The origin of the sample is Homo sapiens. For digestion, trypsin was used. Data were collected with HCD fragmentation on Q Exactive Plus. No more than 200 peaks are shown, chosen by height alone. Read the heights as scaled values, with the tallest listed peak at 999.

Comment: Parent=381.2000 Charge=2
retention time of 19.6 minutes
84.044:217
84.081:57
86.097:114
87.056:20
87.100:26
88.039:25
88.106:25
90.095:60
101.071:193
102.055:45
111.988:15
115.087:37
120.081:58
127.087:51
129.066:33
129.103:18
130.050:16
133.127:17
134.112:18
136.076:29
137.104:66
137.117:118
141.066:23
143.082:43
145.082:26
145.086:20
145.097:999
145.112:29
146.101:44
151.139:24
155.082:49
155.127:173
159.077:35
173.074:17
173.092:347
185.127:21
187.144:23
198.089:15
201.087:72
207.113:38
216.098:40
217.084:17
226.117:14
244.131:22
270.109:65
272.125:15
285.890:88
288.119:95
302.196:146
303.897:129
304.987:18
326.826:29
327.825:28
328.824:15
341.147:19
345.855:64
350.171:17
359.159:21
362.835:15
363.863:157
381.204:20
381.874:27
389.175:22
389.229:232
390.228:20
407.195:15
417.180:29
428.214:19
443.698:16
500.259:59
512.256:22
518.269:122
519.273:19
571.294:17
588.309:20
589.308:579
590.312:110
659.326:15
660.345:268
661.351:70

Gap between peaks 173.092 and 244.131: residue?
The difference is 71.039, which corresponds to alanine (A), residue mass 71.037.

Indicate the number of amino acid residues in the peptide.
Number of residues: 7.

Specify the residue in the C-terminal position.
Lysine, symbol K.

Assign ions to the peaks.
84.044 = imm E-H2O | 102.055 = imm E | 115.087 = int(AA-CO) | 120.081 = imm F | 137.117 = y1-H2O | 143.082 = int(AA) | 145.097 = a2 | 146.101 = a2 iso1 | 155.082 = b2-H2O | 155.127 = y1 | 173.092 = b2 | 201.087 = int(AE) | 217.084 = int(ES) | 226.117 = b3-H2O | 244.131 = b3 | 270.109 = int(AES-H2O) | 272.125 = int(AAE) | 288.119 = int(AES) | 302.196 = y2 | 359.159 = int(AAES) | 389.229 = y3 | 390.228 = y3 iso1 | 500.259 = y4-H2O | 518.269 = y4 | 519.273 = y4 iso1 | 571.294 = y5-H2O | 589.308 = y5 | 590.312 = y5 iso1 | 660.345 = y6 | 661.351 = y6 iso1

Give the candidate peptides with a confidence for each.
TAAESFK(+8.01)
Certainty: very strong, 99%
Next best: -